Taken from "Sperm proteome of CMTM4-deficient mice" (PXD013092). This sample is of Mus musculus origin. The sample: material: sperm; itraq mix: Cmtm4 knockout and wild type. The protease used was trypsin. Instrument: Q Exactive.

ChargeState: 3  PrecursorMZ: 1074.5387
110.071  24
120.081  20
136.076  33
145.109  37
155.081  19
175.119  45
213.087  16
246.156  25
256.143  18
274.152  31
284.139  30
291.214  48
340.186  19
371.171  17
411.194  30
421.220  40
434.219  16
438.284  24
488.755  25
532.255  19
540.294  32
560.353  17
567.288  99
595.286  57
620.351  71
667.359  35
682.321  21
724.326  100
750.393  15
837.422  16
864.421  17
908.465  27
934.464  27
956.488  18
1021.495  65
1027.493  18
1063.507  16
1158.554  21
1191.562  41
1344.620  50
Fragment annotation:
ion	m/z
Imm-H	110.071
Imm-F	120.081
Imm-Y	136.076
intact tag	145.109
y1	175.119
a1	246.156
PW-CO internal	256.143
b1	274.152
PW internal	284.139
PEL internal	340.186
PWS internal	371.171
b2	421.220
a3	540.294
y5	567.288
b4	667.359
y6	682.321
b5-H2O	750.393
b6-H2O	837.422
b7-H2O	908.465
y25+++	934.464
y9	1021.495
y10	1158.554
Match: [iTRAQ4plex]-EFFVTSAPWSVIDQQAIHPELN[Deamidated]GATYR (strong)
Formula: C145[13C]3H217N36[15N]O44; Monoisotopic mass: 3220.5951 Da; Precursor error: -0.3 ppm; Share of listed intensity explained: 54%; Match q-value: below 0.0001; From protein: C-terminal-binding protein 2 (Ctbp2, P56546); Precursor neutral mass: 3220.594 Da